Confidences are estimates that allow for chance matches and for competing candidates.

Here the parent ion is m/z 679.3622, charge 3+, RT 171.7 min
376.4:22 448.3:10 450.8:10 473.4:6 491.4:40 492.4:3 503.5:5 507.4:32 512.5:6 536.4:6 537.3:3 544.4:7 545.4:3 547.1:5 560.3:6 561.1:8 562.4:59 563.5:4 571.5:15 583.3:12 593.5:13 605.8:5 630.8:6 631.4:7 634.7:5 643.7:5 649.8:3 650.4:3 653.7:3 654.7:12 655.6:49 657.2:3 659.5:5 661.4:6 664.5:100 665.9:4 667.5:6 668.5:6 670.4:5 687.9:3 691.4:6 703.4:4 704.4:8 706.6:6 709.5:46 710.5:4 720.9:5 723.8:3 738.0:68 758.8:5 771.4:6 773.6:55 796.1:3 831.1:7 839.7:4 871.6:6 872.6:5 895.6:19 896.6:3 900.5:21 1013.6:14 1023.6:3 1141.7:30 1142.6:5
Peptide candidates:
* (tmt)-VESPEEIQWFADK(tmt) 99%
Matched intensity: 76%
Backbone bonds with an ion: 8 of 12
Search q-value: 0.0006
Precursor neutral mass: 2035.065 Da
Marked peaks: 376.4: y1 | 491.4: y2 | 562.4: y3 | 709.5: y4 | 895.6: y5 | 448.3: y5++ | 1023.6: y6 | 512.5: y6++ | 771.4: b5 | 900.5: b6 | 450.8: b6++ | 1013.6: b7 | 507.4: b7++ | 1141.7: b8 | 571.5: b8++ | 664.5: b9++ | 738.0: b10++ | 773.6: b11++ | 831.1: b12++ | 473.4: y2-H2O | 544.4: y3-H2O | 655.6: b9-H2O++ | 492.4: y2 iso1 | 563.5: y3 iso1 | 710.5: y4 iso1 | 896.6: y5 iso1 | 1142.6: b8 iso1

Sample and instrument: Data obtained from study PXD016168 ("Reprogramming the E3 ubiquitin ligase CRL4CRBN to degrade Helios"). The sample was taken from Homo sapiens. Recorded for this sample: run type: fraction series; strain: Jurkat; material: cells; health: T-cell acute lymphoblastic leukemia cell line; time: 4 hours; tmt channels: vehicle (DMSO) x3, ALV1 1 µM, ALV2 1 µM; fraction: 21. Proteins were digested with trypsin. Acquisition details: instrument Orbitrap Fusion Lumos, fragmentation CID. Fragment masses are of low resolution, good to about 0.5 m/z.